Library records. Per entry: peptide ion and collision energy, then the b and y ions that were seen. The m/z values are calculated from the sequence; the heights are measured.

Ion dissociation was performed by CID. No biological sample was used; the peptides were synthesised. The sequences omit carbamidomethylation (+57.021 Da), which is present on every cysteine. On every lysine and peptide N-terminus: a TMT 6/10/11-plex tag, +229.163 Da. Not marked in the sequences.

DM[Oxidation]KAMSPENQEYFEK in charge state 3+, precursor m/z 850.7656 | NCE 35
345.197 17 b1
376.276 33 y1
505.318 33 y2
569.804 33 b6++
652.387 83 y3
682.851 33 b8++
706.848 50 y9++
739.873 33 b9++
803.902 50 b10++
815.450 100 y4
868.423 50 b11++
944.493 50 y5
949.955 83 b12++
1023.489 33 b13++
1051.568 17 b5
1072.551 33 y6
1088.011 33 b14++
1103.550 33 y14++
1138.600 33 b6
1186.594 33 y7
1412.690 33 y9

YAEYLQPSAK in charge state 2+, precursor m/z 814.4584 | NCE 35
376.276 9 y1
393.234 11 b1
436.774 1 y6++
447.313 5 y2
464.271 9 b2
534.345 5 y3
593.313 25 b3
631.398 100 y4
756.377 31 b4
759.456 14 y5
869.461 34 b5
872.540 16 y6
997.519 65 b6
1035.604 16 y7
1094.572 1 b7
1164.646 8 y8
1181.604 3 b8
1235.683 8 y9
1252.641 3 b9

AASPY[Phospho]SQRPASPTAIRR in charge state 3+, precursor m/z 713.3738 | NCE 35
301.207 8 b1
357.224 2 y6++
372.244 8 b2
444.304 2 y3
459.276 12 b3
484.785 7 y9++
515.341 2 y4
556.329 2 b4
562.836 3 y10++
585.779 36 b8++
616.389 3 y5
626.865 4 y11++
634.305 10 b9++
669.824 25 b10++
670.381 13 y12++
761.866 3 b12++
791.896 7 y13++
799.359 4 b5
800.474 6 y7
812.390 5 b13++
840.422 5 y14++
847.909 4 b14++
871.511 6 y8
883.939 6 y15++
886.391 3 b6
904.451 18 b15++
919.457 7 y16++
968.564 14 y9
982.501 100 b16++
1014.450 3 b7
1170.551 2 b8

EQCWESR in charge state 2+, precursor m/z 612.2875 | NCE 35
175.119 2 y1
262.151 58 y2
359.213 12 b1
391.194 2 y3
487.271 8 b2
577.273 4 y4
647.302 17 b3
737.304 5 y5
833.381 22 b4
865.362 15 y6
962.424 100 b5
1049.456 11 b6